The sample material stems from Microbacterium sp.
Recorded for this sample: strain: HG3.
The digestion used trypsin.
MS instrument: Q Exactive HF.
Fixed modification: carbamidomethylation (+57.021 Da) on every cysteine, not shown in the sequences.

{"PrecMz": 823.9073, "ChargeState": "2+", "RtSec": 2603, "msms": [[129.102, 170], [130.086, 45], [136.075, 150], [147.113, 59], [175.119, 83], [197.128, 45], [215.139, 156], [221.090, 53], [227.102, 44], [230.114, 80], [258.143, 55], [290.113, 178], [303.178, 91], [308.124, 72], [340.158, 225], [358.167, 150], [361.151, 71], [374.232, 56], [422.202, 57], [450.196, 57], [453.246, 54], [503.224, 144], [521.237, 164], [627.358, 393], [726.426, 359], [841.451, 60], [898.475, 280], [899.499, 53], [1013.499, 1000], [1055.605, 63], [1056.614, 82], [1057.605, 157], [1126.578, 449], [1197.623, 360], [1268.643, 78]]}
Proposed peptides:
1. GYSAAAIN[Deamidated]GDVPQVQR, 0.99
Mods: deamidation on N8 | Theoretical neutral mass: 1645.8060 Da | Mass error: -3.6 ppm | Bonds covered: 12 of 15 | Residues whose order the peaks leave open: G1-Y2, P12-V14
Annotated peaks: imm(Y) = 136.075, y1 = 175.119, internal VP = 197.128, b2 = 221.090, internal SAA = 230.114, b3-H2O = 290.113, y2 = 303.178, b3 = 308.124, b4-H2O = 361.151, a5 = 422.202, b5 = 450.196, internal PQVQ = 453.246, b6-H2O = 503.224, b6 = 521.237, y5 = 627.358, y6 = 726.426, y7 = 841.451, y8 = 898.475, y9 = 1013.499, y10 = 1126.578, y11 = 1197.623, y12 = 1268.643